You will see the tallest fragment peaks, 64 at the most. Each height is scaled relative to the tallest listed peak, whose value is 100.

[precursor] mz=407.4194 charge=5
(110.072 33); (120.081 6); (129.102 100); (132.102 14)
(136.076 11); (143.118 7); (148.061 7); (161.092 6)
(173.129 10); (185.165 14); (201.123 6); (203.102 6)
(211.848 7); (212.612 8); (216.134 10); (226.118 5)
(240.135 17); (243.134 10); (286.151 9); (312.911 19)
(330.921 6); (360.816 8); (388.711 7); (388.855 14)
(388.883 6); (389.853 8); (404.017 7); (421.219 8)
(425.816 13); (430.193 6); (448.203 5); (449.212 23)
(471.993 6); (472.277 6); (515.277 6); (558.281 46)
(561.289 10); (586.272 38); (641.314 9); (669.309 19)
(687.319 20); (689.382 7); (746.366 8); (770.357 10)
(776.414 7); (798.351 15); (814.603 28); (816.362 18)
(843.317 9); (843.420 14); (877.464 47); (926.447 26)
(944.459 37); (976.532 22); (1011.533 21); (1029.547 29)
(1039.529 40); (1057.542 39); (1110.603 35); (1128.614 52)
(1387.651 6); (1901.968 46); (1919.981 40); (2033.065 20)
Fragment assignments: 877.464: y8, 558.281: a4, 1901.968: b16, 1039.529: b8-H2O, 1057.542: b8, 586.272: b4, 944.459: b7, 110.072: Imm-H, 1029.547: a8, 926.447: b7-H2O, 449.212: b3, 976.532: y9, 2033.065: p, 687.319: b5, 669.309: b5-H2O, 816.362: b6, 798.351: b6-H2O, 132.102: y1, 136.076: Imm-Y, 216.134: int SK, 173.129: int VT-CO, 243.134: y2-H2O, 561.289: y5, 286.151: b2, 421.219: a3, 404.017: p-NH3^5+, 776.414: y7, 388.711: y7^2+, 689.382: y6, 430.193: int GDKE, 472.277: int TEKL, 201.123: int VT
Hits:
1. REYHTEKLVTSKGDKEL (prob. 99%)
Modifications: none; Chemical formula: C88H145N25O30; Matched intensity: 56%; Backbone bonds with an ion: 12 of 16; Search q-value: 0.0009; From protein: Fibrinogen alpha chain (FGA, P02671); Protein's organism: Homo sapiens; Measured neutral mass: 2032.061 Da

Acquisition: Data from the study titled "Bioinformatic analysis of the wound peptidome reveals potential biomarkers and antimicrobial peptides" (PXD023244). This sample is of Homo sapiens origin. Sample details: material: wound fluid; method: Q Exactive HF-X, label free, data-dependent acquisition. Proteolytic digestion was not part of the sample preparation.